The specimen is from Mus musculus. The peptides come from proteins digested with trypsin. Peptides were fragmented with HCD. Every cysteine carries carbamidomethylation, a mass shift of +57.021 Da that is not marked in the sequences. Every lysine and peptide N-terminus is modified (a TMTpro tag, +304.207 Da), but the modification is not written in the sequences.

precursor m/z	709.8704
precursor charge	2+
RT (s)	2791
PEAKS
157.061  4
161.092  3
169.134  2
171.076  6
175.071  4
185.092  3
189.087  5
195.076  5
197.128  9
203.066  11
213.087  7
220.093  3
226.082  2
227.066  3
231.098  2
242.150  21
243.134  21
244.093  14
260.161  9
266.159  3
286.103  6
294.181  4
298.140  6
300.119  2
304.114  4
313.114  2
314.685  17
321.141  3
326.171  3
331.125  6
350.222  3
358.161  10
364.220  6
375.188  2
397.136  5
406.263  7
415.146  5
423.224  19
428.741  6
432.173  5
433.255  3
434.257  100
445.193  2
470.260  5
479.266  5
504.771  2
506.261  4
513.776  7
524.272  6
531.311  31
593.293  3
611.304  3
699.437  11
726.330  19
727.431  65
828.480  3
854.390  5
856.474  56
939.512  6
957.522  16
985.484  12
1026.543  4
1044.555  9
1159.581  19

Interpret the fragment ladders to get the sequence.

The precursor appears at m/z 709.8704 with charge 2+; its neutral mass is 1417.726 Da.

y series (read from the C-terminus; start 19.018, water plus a proton):
y2 260.161: +241.143 = possibly L/I + Q
y3 375.188: +115.027 = D
y? 985.484: +610.296 = residues left unassigned
Between the last y ion and the whole peptide (MH+): 433.25 = E with the terminal +304.21

The b series is read from the N-terminus and starts from a proton (1.007):
b1 434.257: +433.250 = E with the terminal +304.21
b2 531.311: +97.054 = P
b4 727.431: +196.120 = possibly P + V
b5 856.474: +129.043 = E
b6 957.522: +101.048 = T
b7 1044.555: +87.033 = S
b8 1159.581: +115.026 = D
How far from the last b ion to MH+ minus water? 241.14 = possibly L/I + Q

That gives EP[196.120 Da]ETSD[241.143 Da]; these steps do not settle the rest.

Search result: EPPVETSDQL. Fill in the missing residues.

196.120 = PV (calculated 196.121)
241.143 = QL (calculated 241.143)
Calculated mass 1417.726 Da; observed 1417.726 Da.

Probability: 0.99
Peak annotations: y2 at 260.161 | y3 at 375.188 | y9 at 985.484 | b1 at 434.257 | b2 at 531.311 | b4 at 727.431 | b5 at 856.474 | b6 at 957.522 | b7 at 1044.555 | b8 at 1159.581 | y2-H2O at 242.150 | y2-NH3 at 243.134 | y3-NH3 at 358.161 | y4-NH3 at 445.193 | b6-H2O at 939.512 | b7-H2O at 1026.543 | a1 at 406.263 | a4 at 699.437 | a5 at 828.480 | int TS-CO at 161.092 | int PV-CO at 169.134 | int TS-H2O at 171.076 | int SD-CO at 175.071 | int TS at 189.087 | int PV at 197.128 | int SD at 203.066 | int ET-H2O at 213.087 | int ET at 231.098 | int DQ at 244.093 | int TSD-H2O at 286.103 | int PPV at 294.181 | int TSD at 304.114 | int SDQ-H2O at 313.114 | int PVE at 326.171 | int SDQ at 331.125 | int PPVE at 423.224 | int TSDQ at 432.173 | int PPVET at 524.272 | int PPVETS at 611.304